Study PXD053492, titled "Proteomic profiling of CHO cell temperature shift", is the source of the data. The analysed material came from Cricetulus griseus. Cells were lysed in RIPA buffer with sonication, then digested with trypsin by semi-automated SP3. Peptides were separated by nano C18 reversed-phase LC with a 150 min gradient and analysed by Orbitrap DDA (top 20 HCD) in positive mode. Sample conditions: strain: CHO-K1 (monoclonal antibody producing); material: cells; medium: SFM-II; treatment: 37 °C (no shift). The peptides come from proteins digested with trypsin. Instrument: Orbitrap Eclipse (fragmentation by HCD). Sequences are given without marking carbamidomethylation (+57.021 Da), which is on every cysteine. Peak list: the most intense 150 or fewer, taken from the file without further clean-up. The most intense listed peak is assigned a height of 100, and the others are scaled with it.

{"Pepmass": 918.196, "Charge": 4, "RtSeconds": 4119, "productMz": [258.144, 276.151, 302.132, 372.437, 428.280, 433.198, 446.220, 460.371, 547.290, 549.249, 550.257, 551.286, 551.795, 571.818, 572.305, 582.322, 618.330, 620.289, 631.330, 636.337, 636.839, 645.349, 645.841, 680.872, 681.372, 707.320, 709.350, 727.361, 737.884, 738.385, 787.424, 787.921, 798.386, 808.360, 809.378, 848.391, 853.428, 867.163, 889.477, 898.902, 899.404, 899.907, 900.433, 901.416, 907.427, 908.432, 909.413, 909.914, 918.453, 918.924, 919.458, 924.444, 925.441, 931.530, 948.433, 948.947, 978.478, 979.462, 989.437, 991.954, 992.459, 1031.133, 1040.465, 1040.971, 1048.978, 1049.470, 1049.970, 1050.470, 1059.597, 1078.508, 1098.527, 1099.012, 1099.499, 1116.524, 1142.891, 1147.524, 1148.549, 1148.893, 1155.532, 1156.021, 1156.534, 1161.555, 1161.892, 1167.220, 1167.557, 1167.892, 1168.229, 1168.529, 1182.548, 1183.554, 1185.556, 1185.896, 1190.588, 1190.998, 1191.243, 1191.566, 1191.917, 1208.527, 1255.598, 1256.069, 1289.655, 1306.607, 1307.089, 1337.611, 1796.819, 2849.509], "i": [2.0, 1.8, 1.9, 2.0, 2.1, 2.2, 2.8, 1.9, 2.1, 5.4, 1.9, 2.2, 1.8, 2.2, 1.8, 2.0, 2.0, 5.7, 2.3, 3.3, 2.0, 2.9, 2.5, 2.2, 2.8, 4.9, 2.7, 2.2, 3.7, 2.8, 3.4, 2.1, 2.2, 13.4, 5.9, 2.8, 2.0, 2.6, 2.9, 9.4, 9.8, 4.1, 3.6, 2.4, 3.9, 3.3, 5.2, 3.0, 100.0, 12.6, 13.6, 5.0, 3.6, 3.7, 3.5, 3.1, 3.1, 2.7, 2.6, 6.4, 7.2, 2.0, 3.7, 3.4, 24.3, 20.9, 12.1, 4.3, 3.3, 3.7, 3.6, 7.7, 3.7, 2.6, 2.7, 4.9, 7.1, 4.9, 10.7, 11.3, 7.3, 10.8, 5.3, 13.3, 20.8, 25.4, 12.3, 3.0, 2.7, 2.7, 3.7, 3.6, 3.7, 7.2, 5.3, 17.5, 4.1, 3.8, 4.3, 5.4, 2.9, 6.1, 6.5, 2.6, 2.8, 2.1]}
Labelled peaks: y34(3+) M+2 = 1167.892; y20(2+) = 1048.978; y34(3+) M+1 = 1167.557; y8 = 808.360; y34(3+) = 1167.220; y34(3+) M+3 = 1168.229; y22(2+) = 1155.532; y17(2+) M+1 = 899.404; y17(2+) = 898.902; y19(2+) M+1 = 992.459; y19(2+) = 991.954; y6 = 620.289; y5 = 549.249; y7 = 707.320; y17(2+) M+2 = 899.907; y9 = 907.427; y12 = 1208.527; b15(2+) = 737.884; y20-17(2+) = 1040.465; b10 = 931.530; y21(2+) = 1098.527; y18(2+) = 948.433; y20-17(2+) M+1 = 1040.971; b16(2+) = 787.424; b13-18(2+) = 636.337; y9 M+1 = 908.432; b11 = 1059.597; y10 = 978.478; b13(2+) = 645.349; y13(3+) = 446.220; y16(2+) = 848.391; y17 = 1796.819; b14(2+) M+1 = 681.372; b15(2+) M+1 = 738.385; y23-17(2+) = 1182.548; b14(2+) = 680.872; b12-18(2+) = 571.818; b16(2+) M+1 = 787.921; b13-18(2+) M+1 = 636.839; y2-18 = 258.144; y6-17(2+) = 302.132; y5 M+1 = 550.257; y2 = 276.151; b12-17(2+) = 572.305
Leading candidate: VAGPLAAHTIQTEANVNSVTTEEKDDAVTSAGSEEK, 99%
Mods: none | Monoisotopic mass: 3668.7653 Da | Backbone bonds with an ion: 20 of 35 | Observed mass: 3668.755 Da